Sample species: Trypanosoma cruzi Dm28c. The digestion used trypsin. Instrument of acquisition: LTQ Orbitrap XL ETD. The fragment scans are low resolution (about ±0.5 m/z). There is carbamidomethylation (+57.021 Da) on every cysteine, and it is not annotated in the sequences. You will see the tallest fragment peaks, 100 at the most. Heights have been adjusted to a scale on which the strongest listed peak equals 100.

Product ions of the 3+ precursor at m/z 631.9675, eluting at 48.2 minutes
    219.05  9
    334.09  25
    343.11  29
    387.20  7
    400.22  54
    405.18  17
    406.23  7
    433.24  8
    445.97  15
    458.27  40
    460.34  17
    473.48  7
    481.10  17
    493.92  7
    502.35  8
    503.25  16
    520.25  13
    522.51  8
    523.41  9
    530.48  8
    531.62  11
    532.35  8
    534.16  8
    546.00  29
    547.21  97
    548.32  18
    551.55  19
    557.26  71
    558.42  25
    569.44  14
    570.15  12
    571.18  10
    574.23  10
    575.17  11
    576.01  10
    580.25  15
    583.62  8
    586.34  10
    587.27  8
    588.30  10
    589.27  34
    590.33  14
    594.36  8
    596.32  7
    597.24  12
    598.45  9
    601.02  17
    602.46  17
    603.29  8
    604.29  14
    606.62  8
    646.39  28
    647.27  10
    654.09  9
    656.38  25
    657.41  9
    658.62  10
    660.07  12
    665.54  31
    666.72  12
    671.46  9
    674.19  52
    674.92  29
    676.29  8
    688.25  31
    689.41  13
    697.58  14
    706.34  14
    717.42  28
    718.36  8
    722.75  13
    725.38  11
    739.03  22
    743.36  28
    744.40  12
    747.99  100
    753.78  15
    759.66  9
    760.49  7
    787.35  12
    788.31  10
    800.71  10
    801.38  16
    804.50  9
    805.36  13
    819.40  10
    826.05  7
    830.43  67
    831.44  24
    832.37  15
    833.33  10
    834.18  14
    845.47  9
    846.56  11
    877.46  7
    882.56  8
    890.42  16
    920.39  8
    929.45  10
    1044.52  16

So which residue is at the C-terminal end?
Arginine [R].

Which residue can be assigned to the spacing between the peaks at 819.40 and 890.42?
The observed gap, 71.02, agrees with the residue mass of alanine (A), 71.04.

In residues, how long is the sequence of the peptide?
18 amino acid residues.

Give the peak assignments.
400.22	y4
547.21	y5 +F
646.39	y6 +V
717.42	y7 +A
656.38	b6
819.40	b7 +Y
890.42	b8 +A
589.27	b11²⁺ +ATD
674.19	b13²⁺ +AV
747.99	b14²⁺ +F
458.27	y9-H2O²⁺
493.92	y10-H2O²⁺
801.38	b7-H2O
665.54	b13-H2O²⁺
548.32	y5 isotope
647.27	y6 isotope
657.41	b6 isotope
718.36	y7 isotope

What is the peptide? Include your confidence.
- HAFGDQYAATDAVFPAGR (very high)

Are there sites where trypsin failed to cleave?
Missed cleavages: none.

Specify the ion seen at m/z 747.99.
m/z 747.99 = b14²⁺; the first 14 residues (HAFGDQYAATDAVF), charge 2+.

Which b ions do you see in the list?
b6, b7, b8, b11, b13 and b14.